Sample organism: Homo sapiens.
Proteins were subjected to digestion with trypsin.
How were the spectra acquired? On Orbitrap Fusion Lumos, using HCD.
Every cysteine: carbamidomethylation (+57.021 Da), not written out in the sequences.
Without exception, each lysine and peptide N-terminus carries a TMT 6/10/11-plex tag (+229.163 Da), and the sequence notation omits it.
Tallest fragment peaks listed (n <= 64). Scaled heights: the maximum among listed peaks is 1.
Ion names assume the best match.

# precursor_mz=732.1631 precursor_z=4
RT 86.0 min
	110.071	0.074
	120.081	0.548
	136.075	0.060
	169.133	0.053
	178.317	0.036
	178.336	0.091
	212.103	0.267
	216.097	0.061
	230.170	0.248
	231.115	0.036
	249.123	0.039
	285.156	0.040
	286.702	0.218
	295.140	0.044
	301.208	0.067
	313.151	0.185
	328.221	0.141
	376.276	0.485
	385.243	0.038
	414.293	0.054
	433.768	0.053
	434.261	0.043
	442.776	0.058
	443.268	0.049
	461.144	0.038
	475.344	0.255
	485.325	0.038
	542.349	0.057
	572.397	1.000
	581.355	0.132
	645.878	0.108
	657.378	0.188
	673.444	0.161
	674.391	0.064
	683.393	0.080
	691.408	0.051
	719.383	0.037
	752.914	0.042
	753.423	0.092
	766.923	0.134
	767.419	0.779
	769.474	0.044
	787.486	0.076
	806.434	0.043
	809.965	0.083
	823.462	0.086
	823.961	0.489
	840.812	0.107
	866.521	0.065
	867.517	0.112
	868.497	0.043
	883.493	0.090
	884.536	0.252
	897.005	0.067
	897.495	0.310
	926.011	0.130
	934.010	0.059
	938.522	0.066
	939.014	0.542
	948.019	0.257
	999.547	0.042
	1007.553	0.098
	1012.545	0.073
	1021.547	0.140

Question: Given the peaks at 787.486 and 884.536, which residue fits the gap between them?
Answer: Delta = 97.050; match: proline (P) (residue mass 97.053).

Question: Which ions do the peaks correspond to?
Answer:
376.276  y1 +K
475.344  y2 +V
572.397  y3 +P
286.702  y3^2
673.444  y4 +T
787.486  y5 +N
884.536  y6 +P
442.776  y6^2
301.208  b1 +A
414.293  b2 +L
542.349  b3 +Q
657.378  b4 +D
581.355  b6^2 +FK
645.878  b7^2 +E
674.391  b8^2 +G
767.419  b10^2 +N[Deamidated]A
823.961  b11^2 +I
897.495  b12^2 +F
948.019  b13^2 +T
1021.547  b14^2 +F
328.221  y4-H2O^2
769.474  y5-H2O
385.243  y5-H2O^2
866.521  y6-H2O
867.517  y6-NH3
433.768  y6-H2O^2
434.261  y6-NH3^2
939.014  b13-H2O^2
1012.545  b14-H2O^2
212.103  PN internal
216.097  NT internal
231.115  FT-H2O internal
249.123  FT internal
295.140  PNT-H2O internal
313.151  PNT internal
120.081  immonium F
230.170  intact tag

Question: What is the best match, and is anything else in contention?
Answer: ALQDFKEGN[Deamidated]AIFTFPNTPVK
P(correct): 0.95
Alternatives: nothing close